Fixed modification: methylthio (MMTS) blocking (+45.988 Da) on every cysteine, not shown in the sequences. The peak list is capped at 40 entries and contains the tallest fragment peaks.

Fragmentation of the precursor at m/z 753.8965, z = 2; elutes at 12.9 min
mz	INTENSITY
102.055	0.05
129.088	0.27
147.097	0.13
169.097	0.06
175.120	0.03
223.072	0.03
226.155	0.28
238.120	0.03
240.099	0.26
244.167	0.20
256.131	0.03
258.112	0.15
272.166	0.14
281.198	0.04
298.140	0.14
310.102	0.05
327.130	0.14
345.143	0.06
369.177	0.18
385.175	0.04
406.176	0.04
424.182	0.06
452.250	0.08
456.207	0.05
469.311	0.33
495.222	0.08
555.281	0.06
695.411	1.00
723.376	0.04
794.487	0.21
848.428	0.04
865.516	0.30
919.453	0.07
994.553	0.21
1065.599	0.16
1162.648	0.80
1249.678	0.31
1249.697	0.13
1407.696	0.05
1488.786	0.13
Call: EQSPAEAVPEPKPK
Reliability: 0.99
Other contenders: n/a
Modifications: none
Calculated monoisotopic mass: 1505.7726 Da
Mass error: +3.9 ppm
Explained intensity: 80%
Bonds covered: 9 of 13
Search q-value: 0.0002
Residues the ladder does not order: E1-Q2, P9-E10, P11-K12, P13-K14
Annotated peaks: y2 244.167, y4 469.311, y6 695.411, y7 794.487, y8 865.516, y9 994.553, y10 1065.599, y11 1162.648, y12 1249.678, b2 258.112, b3 345.143, y2-H2O 226.155, b2-H2O 240.099, b3-H2O 327.130, b4-H2O 424.182, b5-H2O 495.222, a1 102.055, internal PA 169.097, internal SPA-H2O 238.120, internal SPA 256.131, internal PAE 298.140, internal PAEA 369.177, internal SPAE 385.175, internal PEPK 452.250

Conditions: Species of origin: Acipenser baerii. Egg proteins extracted in urea/CHAPS lysis buffer; FASP digestion with TCEP/MMTS and trypsin; Evosep One 88 min gradient on C18 AQ column; Orbitrap Exploris 480 data-dependent acquisition, top 40, HCD NCE 30%. The sample was digested using trypsin. Instrument = Orbitrap Exploris 480.